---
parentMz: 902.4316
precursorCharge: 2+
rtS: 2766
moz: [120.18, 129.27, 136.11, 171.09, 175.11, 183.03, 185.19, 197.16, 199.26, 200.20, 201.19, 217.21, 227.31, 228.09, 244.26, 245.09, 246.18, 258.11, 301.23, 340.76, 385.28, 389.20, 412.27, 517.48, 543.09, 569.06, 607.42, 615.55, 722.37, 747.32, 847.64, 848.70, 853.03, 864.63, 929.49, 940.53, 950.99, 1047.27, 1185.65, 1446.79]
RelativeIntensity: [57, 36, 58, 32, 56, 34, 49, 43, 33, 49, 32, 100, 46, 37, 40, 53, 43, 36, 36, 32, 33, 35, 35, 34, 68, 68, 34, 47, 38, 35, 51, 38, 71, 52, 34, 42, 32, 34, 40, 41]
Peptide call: MIIGGFSAYSGIC[Carbamidomethyl]NWK
Confidence in the match: 0.90
Modifications: carbamidomethylation on C13
Theoretical neutral mass: 1802.8484 Da
Mass error: +0.1 ppm
Share of listed intensity explained: 32%
Bonds covered: 5 of 15
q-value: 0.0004
Source protein: Serine hydroxymethyltransferase (glyA, P57376)
Neutral mass: 1802.849 Da
Residues the ladder does not order: M1-I2, G4-F6, S7-Y9, S10-I12, C13-K16
Peak labels: 217.21 is a2, 136.11 is Imm-Y, 120.18 is Imm-F, 245.09 is b2, 864.63 is y7, 227.31 is b2-18, 940.53 is b9, 1446.79 is y13, 1185.65 is y10, 129.27 is y1-18, 607.42 is y4

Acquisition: Organism(s): Buchnera aphidicola str. APS (Acyrthosiphon pisum). Conditions of this sample: strain: APS (symbiont of Acyrthosiphon pisum); material: Buchnera cells isolated from pea aphids; host: Acyrthosiphon pisum line LSR1, 4th instar. The proteins had been digested by trypsin. Mass spectrometer: Orbitrap Fusion. Fragment m/z values are accurate only to about 0.5.